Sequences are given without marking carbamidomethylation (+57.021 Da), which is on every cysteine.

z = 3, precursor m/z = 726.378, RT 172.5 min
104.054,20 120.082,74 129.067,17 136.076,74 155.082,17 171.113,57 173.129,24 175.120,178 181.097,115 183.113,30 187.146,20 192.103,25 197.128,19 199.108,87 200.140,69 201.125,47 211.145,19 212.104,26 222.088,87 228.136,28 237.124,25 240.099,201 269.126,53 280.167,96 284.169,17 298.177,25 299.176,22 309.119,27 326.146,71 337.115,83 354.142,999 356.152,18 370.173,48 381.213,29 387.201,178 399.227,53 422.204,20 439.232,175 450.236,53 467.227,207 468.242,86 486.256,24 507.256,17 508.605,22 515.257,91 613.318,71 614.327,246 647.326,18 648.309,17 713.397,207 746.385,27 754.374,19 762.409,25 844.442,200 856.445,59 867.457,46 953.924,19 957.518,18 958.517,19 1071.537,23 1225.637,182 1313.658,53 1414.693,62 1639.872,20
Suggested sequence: [-17.0265]-QQNLPTVTSPGNLMVVQPDR
ID confidence: 99%
Modifications: cyclisation to pyroglutamate on the N-terminus
Formula: C93H153N27O31S
Bonds covered: 11 of 19
Protein match: Phosphoinositide 3-kinase adapter protein 1 (PIK3AP1, Q6ZUJ8)
Location: 166-185
Observed mass: 2176.112 Da
Order not fixed by the main ion series: Q1-Q2, P5-S9, P10-N12, P18-D19
Fragment matches:
m/z 354.14: b3
m/z 614.33: y5
m/z 467.23: b4
m/z 713.40: y6
m/z 240.10: b2
m/z 844.44: y7
m/z 1225.64: y11
m/z 175.12: y1
m/z 387.20: y3
m/z 439.23: a4
m/z 181.10: int PT-H2O
m/z 280.17: int PTV-H2O
m/z 515.26: y4
m/z 222.09: b2-H2O
m/z 199.11: int PT
m/z 337.12: b3-NH3
m/z 326.15: a3
m/z 613.32: y11++
m/z 200.14: int NL-CO
m/z 171.11: int PT-CO
m/z 399.23: int PTVT
m/z 269.13: int PGN
m/z 370.17: y3-NH3
m/z 201.13: int TV
m/z 183.11: int TV-H2O
m/z 228.14: int NL
m/z 746.39: b7-H2O
m/z 212.10: a2
m/z 298.18: int PTV
m/z 486.26: int PTVTS
m/z 173.13: int TV-CO
m/z 104.05: imm M
m/z 958.52: y8 13C
m/z 211.15: int LP
m/z 957.52: y8
m/z 648.31: b6-NH3
m/z 155.08: int PG

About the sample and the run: Species of origin: Homo sapiens. Experimental condition: method: Q Exactive, LC-MS/MS. Digestion: trypsin. MS2 fragmentation method: HCD.